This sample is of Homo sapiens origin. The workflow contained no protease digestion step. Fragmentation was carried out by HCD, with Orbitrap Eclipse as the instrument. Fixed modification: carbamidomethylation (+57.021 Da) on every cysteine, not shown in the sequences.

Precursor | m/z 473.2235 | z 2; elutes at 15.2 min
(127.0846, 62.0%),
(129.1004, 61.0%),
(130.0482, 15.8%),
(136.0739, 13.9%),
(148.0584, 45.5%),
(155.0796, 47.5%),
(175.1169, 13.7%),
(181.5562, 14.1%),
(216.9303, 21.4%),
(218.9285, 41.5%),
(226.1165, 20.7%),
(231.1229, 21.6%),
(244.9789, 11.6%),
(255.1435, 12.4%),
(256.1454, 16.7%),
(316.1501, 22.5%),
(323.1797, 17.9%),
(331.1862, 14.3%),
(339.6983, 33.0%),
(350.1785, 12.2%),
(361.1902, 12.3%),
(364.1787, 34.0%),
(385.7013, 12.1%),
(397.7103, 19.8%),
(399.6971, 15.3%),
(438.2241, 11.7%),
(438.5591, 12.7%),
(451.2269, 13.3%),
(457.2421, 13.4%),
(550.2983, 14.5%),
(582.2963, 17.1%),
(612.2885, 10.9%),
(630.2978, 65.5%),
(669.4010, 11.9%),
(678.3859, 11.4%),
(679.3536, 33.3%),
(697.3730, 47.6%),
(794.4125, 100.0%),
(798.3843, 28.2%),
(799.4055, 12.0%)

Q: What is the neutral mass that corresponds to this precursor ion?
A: The value is 944.432 Da, the product of (m/z − 1.00728) and 2.

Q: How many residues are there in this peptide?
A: Its length is 9 residues.

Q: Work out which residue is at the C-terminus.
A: Glutamate [E].

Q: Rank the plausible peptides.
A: KHGSYGPAE
Confidence: highly likely, 95%

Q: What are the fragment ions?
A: y1 +E = 148.0584, y3 +PA = 316.1501, b3 +KHG = 323.1797, b6 +SYG = 630.2978, b7²⁺ +P = 364.1787, b8 +A = 798.3843, b8²⁺ = 399.6971, y1-H2O = 130.0482, b6-H2O = 612.2885, GPA internal = 226.1165, imm(Y) = 136.0739

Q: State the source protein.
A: Filaggrin-2 (FLG2, Q5D862), residues 2345 to 2353.

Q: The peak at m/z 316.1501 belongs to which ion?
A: That's y3 at m/z 316.1501, in other words the last 3 residues (PAE), charge 1+.

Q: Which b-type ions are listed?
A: b3, b6, b7 and b8.

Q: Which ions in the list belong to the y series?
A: y1 and y3.